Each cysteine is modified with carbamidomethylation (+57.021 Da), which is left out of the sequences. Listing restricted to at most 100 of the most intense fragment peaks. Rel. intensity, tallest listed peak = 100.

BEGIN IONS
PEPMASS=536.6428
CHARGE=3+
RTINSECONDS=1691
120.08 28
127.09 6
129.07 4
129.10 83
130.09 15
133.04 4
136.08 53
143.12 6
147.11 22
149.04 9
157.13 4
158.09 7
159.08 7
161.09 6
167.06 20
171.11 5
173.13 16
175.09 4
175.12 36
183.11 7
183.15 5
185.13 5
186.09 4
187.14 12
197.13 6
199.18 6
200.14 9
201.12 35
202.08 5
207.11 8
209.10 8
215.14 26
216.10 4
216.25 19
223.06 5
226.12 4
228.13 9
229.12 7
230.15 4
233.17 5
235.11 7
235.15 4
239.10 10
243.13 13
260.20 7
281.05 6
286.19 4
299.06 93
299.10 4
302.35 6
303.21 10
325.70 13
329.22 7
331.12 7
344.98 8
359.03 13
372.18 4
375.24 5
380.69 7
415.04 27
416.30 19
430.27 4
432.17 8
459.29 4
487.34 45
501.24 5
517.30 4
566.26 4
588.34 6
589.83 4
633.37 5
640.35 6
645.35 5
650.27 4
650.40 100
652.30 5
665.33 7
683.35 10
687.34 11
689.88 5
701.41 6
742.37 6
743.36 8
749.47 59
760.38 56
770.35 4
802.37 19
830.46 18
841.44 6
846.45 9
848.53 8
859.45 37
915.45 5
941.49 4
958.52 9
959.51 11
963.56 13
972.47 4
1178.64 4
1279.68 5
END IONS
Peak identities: 175.12 y(1) +R, 303.21 y(2) +K, 416.30 y(3) +L, 487.34 y(4) +A, 650.40 y(5) +Y, 325.70 y(5)(2+), 749.47 y(6) +V, 375.24 y(6)(2+), 848.53 y(7) +V, 963.56 y(8) +D, 1178.64 y(10) +SQ, 589.83 y(10)(2+), 1279.68 y(11) +T, 640.35 y(11)(2+), 689.88 y(12)(2+) +V, 230.15 b(2) +KT, 329.22 b(3) +V, 430.27 b(4) +T, 517.30 b(5) +S, 645.35 b(6) +Q, 760.38 b(7) +D, 380.69 b(7)(2+), 859.45 b(8) +V, 958.52 b(9) +V, 158.09 y(1)-NH3, 286.19 y(2)-NH3, 200.14 y(3)-NH3(2+), 633.37 y(5)-NH3, 742.37 b(7)-H2O, 743.36 b(7)-NH3, 372.18 b(7)-NH3(2+), 841.44 b(8)-H2O, 941.49 b(9)-NH3, 157.13 internal AL-CO, 173.13 internal TV-CO, 183.11 internal TV-H2O, 185.13 internal AL, 201.12 internal TV, 207.11 internal YA-CO, 216.10 internal SQ, 235.11 internal YA, 331.12 internal SQD, 432.17 internal TSQD, 136.08 imm Y
Proposed peptide: KTVTSQDVVYALKR
Confidence: secure
Calculated mass: 1606.9043 Da | Error: +1.4 ppm | Intensity explained: 50% | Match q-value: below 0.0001 | Protein: Histone H4 (QR46_4848, A0A132NMD7) | Taxon: Giardia duodenalis | Measured neutral mass: 1606.907 Da

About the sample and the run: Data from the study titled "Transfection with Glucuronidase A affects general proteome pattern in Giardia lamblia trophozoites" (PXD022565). The sample was sourced from Giardia duodenalis assemblage B. Sample conditions: strain: WBC6; material: trophozoites; genotype: wild type (untransfected); medium: modified TYI-S-33. Digestion enzyme: trypsin. Run on Q Exactive HF, fragmented with HCD.